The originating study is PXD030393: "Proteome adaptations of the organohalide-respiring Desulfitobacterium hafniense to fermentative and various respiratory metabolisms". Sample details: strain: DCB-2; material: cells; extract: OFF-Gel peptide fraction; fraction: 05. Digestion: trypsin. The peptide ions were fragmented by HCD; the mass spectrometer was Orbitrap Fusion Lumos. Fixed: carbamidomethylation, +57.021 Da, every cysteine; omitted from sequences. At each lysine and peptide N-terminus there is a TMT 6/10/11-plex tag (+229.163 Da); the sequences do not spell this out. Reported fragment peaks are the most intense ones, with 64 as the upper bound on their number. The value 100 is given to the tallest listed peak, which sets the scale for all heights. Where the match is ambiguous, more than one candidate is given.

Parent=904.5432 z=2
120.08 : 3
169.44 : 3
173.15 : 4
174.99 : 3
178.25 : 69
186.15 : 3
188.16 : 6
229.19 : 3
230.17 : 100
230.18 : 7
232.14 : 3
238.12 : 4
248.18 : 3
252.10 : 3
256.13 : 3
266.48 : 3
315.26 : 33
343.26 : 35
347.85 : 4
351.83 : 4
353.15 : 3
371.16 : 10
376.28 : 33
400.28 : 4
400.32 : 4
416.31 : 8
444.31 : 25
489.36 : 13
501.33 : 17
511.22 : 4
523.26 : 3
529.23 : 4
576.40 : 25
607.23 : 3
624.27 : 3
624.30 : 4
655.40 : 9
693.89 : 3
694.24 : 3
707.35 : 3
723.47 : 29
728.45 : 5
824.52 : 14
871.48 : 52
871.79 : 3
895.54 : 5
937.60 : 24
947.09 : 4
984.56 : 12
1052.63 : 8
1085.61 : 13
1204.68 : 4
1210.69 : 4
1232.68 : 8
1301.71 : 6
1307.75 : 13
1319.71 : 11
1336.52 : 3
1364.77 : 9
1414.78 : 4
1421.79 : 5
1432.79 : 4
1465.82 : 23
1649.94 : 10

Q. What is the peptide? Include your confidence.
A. ITGPGTDLTFSIK
Probability correct: 0.99

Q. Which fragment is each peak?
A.
120.08	imm. F
230.17	whole tag
238.12	internal-TGP-H2O
256.13	internal-TGP
315.26	a1
343.26	b1
371.16	internal-PGTD
376.28	y1
416.31	a2
444.31	b2
489.36	y2
501.33	b3
576.40	y3
655.40	b5
723.47	y4
824.52	y5
871.48	b7
895.54	parent-H2O^2
937.60	y6
984.56	b8
1052.63	y7
1085.61	b9
1210.69	y9
1232.68	b10
1301.71	b11-H2O
1307.75	y10
1319.71	b11
1364.77	y11
1414.78	b12-H2O
1432.79	b12
1465.82	y12

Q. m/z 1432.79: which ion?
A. The m/z 1432.79 peak is b12, meaning the first 12 residues (ITGPGTDLTFSI), charge 1+.

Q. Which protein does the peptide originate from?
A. Putative aminopeptidase (Dhaf_2391, B8FTI6), residues 187 to 199.

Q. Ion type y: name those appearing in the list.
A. y1, y2, y3, y4, y5, y6, y7, y9, y10, y11 and y12.

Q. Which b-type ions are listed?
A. b1, b2, b3, b5, b7, b8, b9, b10, b11 and b12.